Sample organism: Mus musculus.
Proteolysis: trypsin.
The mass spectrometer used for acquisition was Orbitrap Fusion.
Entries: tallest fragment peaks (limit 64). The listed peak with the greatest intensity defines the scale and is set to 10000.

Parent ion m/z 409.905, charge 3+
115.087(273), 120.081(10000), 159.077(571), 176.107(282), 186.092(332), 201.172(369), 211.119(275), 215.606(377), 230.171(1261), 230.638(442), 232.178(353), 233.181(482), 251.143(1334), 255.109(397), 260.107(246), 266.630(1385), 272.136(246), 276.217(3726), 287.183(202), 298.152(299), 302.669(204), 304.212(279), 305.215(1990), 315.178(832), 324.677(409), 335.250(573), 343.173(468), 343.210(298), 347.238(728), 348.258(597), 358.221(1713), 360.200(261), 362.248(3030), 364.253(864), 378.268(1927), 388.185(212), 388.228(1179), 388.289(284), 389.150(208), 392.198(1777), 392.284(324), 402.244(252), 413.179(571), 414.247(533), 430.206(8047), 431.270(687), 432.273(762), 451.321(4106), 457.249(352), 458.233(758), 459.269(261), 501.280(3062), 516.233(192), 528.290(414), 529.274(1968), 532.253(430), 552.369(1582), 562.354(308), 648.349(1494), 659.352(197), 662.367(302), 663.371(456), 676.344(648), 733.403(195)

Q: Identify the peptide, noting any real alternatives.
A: SARDVFTK(tmtpro) [almost certain, 99%]

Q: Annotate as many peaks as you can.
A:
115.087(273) ?, 120.081(10000) imm(F), 159.077(571) b2, 176.107(282) ?, 186.092(332) ?, 201.172(369) ?, 211.119(275) ?, 215.606(377) b4^2, 230.171(1261) ?, 230.638(442) ?, 232.178(353) ?, 233.181(482) ?, 251.143(1334) ?, 255.109(397) ?, 260.107(246) ?, 266.630(1385) ?, 272.136(246) RD internal, 276.217(3726) ?, 287.183(202) a3, 298.152(299) b3-NH3, 302.669(204) ?, 304.212(279) ?, 305.215(1990) whole tag, 315.178(832) b3, 324.677(409) ?, 335.250(573) ?, 343.173(468) ARD internal, 343.210(298) ?, 347.238(728) ?, 348.258(597) ?, 358.221(1713) ?, 360.200(261) ?, 362.248(3030) ?, 364.253(864) ?, 378.268(1927) ?, 388.185(212) ?, 388.228(1179) ?, 388.289(284) ?, 389.150(208) ?, 392.198(1777) ?, 392.284(324) ?, 402.244(252) ?, 413.179(571) b4-NH3, 414.247(533) ?, 430.206(8047) b4, 431.270(687) ?, 432.273(762) ?, 451.321(4106) y1, 457.249(352) ?, 458.233(758) ?, 459.269(261) ?, 501.280(3062) a5, 516.233(192) ?, 528.290(414) ?, 529.274(1968) b5, 532.253(430) ?, 552.369(1582) y2, 562.354(308) ?, 648.349(1494) a6, 659.352(197) ?, 662.367(302) ?, 663.371(456) ?, 676.344(648) b6, 733.403(195) ?

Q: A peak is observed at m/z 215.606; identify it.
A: Peak at m/z 215.606, assigned b4^2: the first 4 residues (SARD), charge 2+.

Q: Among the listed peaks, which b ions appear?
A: b2, b3, b4, b5 and b6.

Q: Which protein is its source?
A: Non-selective voltage-gated ion channel VDAC1 (Vdac1, Q60932), residues 26 to 33.